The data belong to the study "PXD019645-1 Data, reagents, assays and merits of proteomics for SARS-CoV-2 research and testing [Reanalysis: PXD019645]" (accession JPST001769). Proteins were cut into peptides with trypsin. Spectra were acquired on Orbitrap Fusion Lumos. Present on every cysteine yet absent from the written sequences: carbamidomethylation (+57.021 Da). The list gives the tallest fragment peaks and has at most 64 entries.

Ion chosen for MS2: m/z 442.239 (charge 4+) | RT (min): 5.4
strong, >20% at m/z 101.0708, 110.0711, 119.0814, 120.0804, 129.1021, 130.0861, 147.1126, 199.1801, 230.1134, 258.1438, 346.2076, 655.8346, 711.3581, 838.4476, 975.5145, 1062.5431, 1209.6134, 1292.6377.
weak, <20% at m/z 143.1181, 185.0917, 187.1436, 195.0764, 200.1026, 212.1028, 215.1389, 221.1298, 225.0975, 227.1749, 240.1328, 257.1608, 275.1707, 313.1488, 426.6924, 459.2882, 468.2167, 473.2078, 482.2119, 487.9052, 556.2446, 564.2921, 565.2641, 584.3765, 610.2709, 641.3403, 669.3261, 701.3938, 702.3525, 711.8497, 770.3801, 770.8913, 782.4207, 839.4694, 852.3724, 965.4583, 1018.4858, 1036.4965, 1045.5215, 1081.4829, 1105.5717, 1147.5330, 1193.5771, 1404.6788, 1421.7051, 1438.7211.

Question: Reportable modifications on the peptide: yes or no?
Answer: No.

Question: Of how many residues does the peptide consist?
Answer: Its length is 15 residues.

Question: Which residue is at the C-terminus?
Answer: K, lysine.

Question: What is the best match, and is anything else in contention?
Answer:
#1 LITQTFSHHNQLAQK - 99%

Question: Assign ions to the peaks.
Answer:
  101.0708 immonium Q
  110.0711 immonium H
  120.0804 immonium F
  129.1021 y1-H2O
  130.0861 y1-NH3
  147.1126 y1
  187.1436 IT-CO internal
  199.1801 a2
  200.1026 AQ internal
  212.1028 TQ-H2O internal
  215.1389 IT internal
  225.0975 SH internal
  227.1749 b2
  230.1134 TQ internal
  257.1608 y2-H2O
  258.1438 y2-NH3
  275.1707 y2
  346.2076 y3
  459.2882 y4
  655.8346 y11^2
  701.3938 y6
  702.3525 b12-NH3^2
  711.3581 y12-NH3^2
  770.3801 y13^2
  838.4476 y7
  975.5145 y8
  1045.5215 y9-NH3
  1062.5431 y9
  1209.6134 y10
  1292.6377 y11-H2O
  1421.7051 y12-NH3
  1438.7211 y12

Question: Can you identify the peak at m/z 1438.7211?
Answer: The signal at m/z 1438.7211 is annotated y12: the last 12 residues (QTFSHHNQLAQK), charge 1+.

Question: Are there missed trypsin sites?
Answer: None.